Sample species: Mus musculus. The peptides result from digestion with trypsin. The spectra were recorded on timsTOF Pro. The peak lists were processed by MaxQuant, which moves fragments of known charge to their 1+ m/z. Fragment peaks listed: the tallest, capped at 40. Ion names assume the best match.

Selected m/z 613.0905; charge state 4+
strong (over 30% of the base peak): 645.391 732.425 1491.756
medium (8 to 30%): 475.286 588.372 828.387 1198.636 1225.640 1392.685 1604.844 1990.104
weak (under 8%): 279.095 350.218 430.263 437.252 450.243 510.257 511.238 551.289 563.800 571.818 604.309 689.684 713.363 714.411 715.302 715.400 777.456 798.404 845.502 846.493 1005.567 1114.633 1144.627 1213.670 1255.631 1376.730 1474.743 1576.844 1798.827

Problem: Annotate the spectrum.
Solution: 475.286 [y4]; 588.372 [y5]; 645.391 [y6]; 732.425 [y7]; 845.502 [y8]; 350.218 [b3]; 437.252 [b4]; 551.289 [b5]; 777.456 [b7]; 1005.567 [b9]; 571.818 [b10^2+]; 1213.670 [b11]; 1376.730 [b12]; 1491.756 [b13]; 1604.844 [b14]; 714.411 [y7-18]; 715.400 [y7-17]; 1474.743 [b13-17]; 1576.844 [a14]; 279.095 [int YD]

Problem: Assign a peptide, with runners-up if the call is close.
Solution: VHLSNILDLHAYDILSGISLQK
Estimated confidence: high

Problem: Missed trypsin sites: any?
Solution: Missed cleavages: none.